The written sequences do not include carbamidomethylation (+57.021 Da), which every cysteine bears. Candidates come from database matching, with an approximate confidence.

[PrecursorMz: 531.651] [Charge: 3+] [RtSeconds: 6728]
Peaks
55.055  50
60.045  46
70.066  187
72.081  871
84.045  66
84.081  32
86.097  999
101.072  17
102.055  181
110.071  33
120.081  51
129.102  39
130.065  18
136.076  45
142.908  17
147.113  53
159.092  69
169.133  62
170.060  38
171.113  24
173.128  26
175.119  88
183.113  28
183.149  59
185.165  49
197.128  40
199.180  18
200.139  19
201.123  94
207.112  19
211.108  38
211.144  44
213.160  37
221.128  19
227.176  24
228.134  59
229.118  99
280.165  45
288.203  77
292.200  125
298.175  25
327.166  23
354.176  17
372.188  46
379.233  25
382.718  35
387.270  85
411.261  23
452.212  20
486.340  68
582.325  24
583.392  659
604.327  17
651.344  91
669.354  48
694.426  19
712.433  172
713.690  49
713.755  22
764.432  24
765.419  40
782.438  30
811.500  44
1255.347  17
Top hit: LNGSPISLVEPVVLR
Probability: 99%
PTMs: none | Chemical formula: C72H125N19O21 | Calculated monoisotopic mass: 1591.9297 Da | Cleavages seen: 11 of 14 | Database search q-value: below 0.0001 | Order not fixed by the main ion series: L1-N2, G3-S4, P5-I6
Peaks accounted for: 175.119 is y(1), 288.203 is y(2), 387.270 is y(3), 486.340 is y(4), 583.392 is y(5), 292.200 is y(5)^2+, 712.433 is y(6), 811.500 is y(7), 228.134 is b(2), 372.188 is b(4), 582.325 is b(6), 669.354 is b(7), 782.438 is b(8), 694.426 is y(6)-18, 211.108 is b(2)-17, 354.176 is b(4)-18, 452.212 is b(5)-17, 651.344 is b(7)-18, 764.432 is b(8)-18, 765.419 is b(8)-17, 200.139 is a(2), 169.133 is internal-PV-28, 173.128 is internal-IS-28, 183.113 is internal-IS-18, 183.149 is internal-PI-28, 185.165 is internal-LV-28, 197.128 is internal-PV, 201.123 is internal-IS, 211.144 is internal-PI, 213.160 is internal-LV, 229.118 is internal-VE, 280.165 is internal-SPI-18, 298.175 is internal-SPI, 411.261 is internal-PISL, 60.045 is imm. S, 70.066 is imm. P, 72.081 is imm. V, 84.045 is imm. E-18, 86.097 is imm. L/I, 102.055 is imm. E

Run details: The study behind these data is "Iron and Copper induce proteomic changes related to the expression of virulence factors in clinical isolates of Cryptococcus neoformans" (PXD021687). The biological source of the sample is Cryptococcus neoformans VNI. Sample conditions: strain: clinical isolate 2807 (VNI); material: cytoplasmic protein extract of yeast cells; medium: minimal medium. The protease used was trypsin. Instrument used: Q Exactive HF.